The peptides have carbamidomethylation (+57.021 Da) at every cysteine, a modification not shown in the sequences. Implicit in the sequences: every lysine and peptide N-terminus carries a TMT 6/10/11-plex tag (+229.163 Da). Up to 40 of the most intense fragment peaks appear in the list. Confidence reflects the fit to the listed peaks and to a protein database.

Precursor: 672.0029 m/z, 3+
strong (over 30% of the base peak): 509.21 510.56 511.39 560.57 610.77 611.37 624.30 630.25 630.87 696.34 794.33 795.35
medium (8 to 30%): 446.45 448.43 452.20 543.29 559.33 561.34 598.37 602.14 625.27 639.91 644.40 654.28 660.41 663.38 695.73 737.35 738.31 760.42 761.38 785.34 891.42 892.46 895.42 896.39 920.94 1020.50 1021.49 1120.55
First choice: MLTNAMEVTGLDGNYR
Posterior probability: 0.99
Theoretical neutral mass: 2012.9862 Da; Share of listed intensity explained: 51%; Backbone bonds with an ion: 11 of 15; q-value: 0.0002; Protein: Serine/threonine-protein kinase mTOR (MTOR, P42345); Location: 2382-2397; Species: Homo sapiens
Ion assignments: 452.20 [y3+], 509.21 [y4+], 624.30 [y5+], 737.35 [y6+], 794.33 [y7+], 895.42 [y8+], 448.43 [y8++], 663.38 [y12++], 760.42 [b5+], 891.42 [b6+], 1020.50 [b7+], 560.57 [b8++], 610.77 [b9++], 696.34 [b11++], 920.94 [b15++], 654.28 [y12-H2O++], 630.25 [b10-H2O++], 625.27 [y5+ iso1], 738.31 [y6+ iso1]

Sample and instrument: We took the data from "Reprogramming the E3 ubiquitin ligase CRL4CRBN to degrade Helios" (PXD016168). Sample source (organism): Homo sapiens. Experimental condition: run type: fraction series; strain: Jurkat; material: cells; health: T-cell acute lymphoblastic leukemia cell line; time: 4 hours; tmt channels: vehicle (DMSO) x3, ALV1 1 µM, ALV2 1 µM; fraction: 5. The protein sample was treated with trypsin for digestion. Acquired on Orbitrap Fusion Lumos with CID. Fragment tolerance: 0.5 m/z.